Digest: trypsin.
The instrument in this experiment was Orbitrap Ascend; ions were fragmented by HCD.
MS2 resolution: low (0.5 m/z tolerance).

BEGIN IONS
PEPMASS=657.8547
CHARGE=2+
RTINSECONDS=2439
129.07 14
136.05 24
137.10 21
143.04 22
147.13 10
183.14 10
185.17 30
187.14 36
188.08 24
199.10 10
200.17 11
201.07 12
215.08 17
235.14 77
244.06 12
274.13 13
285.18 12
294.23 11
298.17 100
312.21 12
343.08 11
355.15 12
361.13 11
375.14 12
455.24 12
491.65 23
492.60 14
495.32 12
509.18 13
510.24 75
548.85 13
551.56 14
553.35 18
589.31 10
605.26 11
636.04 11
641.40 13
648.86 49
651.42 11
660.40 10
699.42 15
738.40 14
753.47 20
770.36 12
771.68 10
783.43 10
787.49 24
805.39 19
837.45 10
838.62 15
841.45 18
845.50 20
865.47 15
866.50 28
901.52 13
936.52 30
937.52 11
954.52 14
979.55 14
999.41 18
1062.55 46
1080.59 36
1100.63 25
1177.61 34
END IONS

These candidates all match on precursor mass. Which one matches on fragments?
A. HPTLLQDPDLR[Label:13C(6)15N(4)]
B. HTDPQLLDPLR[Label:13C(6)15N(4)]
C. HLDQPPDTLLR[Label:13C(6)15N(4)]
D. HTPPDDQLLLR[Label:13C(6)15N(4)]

Pick A, HPTLLQDPDLR[Label:13C(6)15N(4)].

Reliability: 99%
Identified fragments:
185.17	y1
298.17	y2
510.24	y4
753.47	y6
866.50	y7
979.55	y8
1080.59	y9
1177.61	y10
589.31	y10(2+)
235.14	b2
805.39	b7
787.49	b7-H2O
999.41	b9-H2O
648.86	parent-H2O(2+)